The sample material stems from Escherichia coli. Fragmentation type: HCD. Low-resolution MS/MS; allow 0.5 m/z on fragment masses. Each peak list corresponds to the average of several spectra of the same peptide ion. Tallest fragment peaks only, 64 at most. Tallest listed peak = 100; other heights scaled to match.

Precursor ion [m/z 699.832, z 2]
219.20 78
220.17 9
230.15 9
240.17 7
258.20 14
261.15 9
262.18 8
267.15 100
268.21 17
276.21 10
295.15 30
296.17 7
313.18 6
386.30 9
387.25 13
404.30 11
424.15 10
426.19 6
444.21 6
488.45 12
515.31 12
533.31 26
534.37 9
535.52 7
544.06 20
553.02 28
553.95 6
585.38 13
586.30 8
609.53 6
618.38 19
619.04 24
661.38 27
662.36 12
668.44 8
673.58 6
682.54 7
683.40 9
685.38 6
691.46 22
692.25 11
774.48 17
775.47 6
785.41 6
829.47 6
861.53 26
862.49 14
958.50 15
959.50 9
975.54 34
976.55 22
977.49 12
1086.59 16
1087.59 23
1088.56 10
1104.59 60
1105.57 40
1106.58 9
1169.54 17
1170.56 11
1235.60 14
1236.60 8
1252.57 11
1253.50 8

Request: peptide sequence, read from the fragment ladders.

Since the precursor at m/z 699.832 has charge 2+, its neutral mass is 1397.649 Da.

The y series is read from the C-terminus and starts from water plus a proton (19.018):
y2 276.21: +257.19 = a mass that would fit A + W, or E + K/Q, or R + T
y3 404.30: +128.09 = K/Q
y4 533.31: +129.01 = E
y5 661.38: +128.07 = K/Q
y6 774.48: +113.10 = L/I
y7 861.53: +87.05 = S
y8 975.54: +114.01 = N
y9 1104.59: +129.05 = E
y10 1235.60: +131.01 = M
MH+ minus the last y ion: 163.06 = Y

b series from the N-terminal end, starting value H+ (1.007):
b2 295.15: +294.14 = a mass that would fit F + F, or F + M(+15.99), or M + Y, or M(+15.99) + M(+15.99)
b3 424.15: +129.00 = E
b ion 1252.57: +828.42 = a stretch that the mass alone does not identify
Delta (MH+ - H2O - last b): 128.08 = K/Q

Given the precursor mass, the b ion at 1252.57 and the y ion at 276.21 break bonds that are 129.12 apart: E

The match is YMENSLKEQEK (calculated mass 1397.650 Da). The masses do not tell L from I or K from Q, so that choice is not read from the ladders.

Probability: 99%
Marked peaks: 276.21 y2, 404.30 y3, 533.31 y4, 661.38 y5, 774.48 y6, 861.53 y7, 975.54 y8, 488.45 y8(2+), 1104.59 y9, 553.02 y9(2+), 1235.60 y10, 295.15 b2, 424.15 b3, 1252.57 b10, 258.20 y2-18, 386.30 y3-18, 387.25 y3-17, 515.31 y4-18, 958.50 y8-17, 1086.59 y9-18, 1087.59 y9-17, 609.53 y10-18(2+), 267.15 a2, 534.37 y4 M+1, 662.36 y5 M+1, 775.47 y6 M+1, 862.49 y7 M+1, 959.50 y8-17 M+1, 976.55 y8 M+1, 1088.56 y9-17 M+1, 1105.57 y9 M+1, 1236.60 y10 M+1, 1253.50 b10 M+1